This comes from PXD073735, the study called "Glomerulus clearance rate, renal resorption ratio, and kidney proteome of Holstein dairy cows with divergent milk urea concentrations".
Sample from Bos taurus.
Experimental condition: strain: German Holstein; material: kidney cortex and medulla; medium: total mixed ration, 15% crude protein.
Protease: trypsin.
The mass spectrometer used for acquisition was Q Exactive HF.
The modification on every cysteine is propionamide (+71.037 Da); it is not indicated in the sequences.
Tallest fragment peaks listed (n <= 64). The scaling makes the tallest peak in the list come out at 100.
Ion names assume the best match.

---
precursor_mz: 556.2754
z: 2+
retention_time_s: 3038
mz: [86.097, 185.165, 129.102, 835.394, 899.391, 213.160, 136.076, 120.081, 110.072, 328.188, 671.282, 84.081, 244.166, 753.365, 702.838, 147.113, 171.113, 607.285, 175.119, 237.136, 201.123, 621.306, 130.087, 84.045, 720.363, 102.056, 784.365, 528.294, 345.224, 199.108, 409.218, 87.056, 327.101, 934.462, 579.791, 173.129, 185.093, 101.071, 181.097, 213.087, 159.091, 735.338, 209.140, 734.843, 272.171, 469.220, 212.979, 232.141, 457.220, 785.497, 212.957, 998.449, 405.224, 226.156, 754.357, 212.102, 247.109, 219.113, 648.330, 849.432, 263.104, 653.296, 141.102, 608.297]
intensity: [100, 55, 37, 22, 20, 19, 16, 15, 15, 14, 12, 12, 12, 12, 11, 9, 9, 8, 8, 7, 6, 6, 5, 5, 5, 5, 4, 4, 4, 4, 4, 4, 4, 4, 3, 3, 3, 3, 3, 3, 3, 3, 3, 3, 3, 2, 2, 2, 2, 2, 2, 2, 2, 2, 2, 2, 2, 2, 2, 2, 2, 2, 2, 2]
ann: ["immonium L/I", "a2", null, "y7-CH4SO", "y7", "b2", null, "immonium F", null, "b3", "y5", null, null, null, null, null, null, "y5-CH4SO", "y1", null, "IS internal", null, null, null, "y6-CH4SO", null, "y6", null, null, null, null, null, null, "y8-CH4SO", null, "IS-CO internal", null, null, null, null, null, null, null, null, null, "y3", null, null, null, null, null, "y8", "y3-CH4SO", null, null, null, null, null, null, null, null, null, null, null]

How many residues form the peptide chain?
Peptide length = 9 residues.

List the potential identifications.
- IVDISDM(ox)FR, very high, 99%

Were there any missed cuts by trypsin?
There are none.

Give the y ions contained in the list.
y1, y3, y5, y6, y7 and y8.